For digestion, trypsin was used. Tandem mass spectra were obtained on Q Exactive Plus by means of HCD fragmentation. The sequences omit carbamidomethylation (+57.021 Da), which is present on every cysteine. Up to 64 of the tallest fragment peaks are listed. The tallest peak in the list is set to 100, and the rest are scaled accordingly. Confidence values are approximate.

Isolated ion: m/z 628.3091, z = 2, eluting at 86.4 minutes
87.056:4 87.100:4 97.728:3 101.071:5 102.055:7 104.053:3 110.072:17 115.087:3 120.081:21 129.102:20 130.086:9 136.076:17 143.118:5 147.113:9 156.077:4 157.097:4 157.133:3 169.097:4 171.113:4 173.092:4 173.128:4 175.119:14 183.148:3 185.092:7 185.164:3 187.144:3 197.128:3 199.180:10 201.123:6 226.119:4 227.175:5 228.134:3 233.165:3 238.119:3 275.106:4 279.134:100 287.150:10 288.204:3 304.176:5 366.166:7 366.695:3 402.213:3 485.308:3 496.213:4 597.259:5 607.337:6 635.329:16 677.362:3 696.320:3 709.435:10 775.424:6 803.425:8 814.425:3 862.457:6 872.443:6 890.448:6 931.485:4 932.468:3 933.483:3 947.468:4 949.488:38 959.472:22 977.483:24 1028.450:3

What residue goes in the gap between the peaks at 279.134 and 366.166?
The gap is 87.032, which matches serine (S), residue mass 87.032.

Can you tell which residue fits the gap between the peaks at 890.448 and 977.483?
The difference is 87.035, which corresponds to serine (S), residue mass 87.032.

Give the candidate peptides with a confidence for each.
1. FRPSFPASSPY (99%)

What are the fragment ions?
279.134 is y2, 949.488 is a9, 977.483 is b9, 959.472 is b9-18, 120.081 is immonium F, 136.076 is immonium Y, 635.329 is b5, 287.150 is b2-17, 803.425 is b7, 366.166 is y3, 185.092 is PS internal, 890.448 is b8, 862.457 is a8, 775.424 is a7, 607.337 is a5, 872.443 is b8-18, 304.176 is b2, 157.097 is PS-28 internal, 169.097 is PA internal, 366.695 is b6(2+), 402.213 is b7(2+)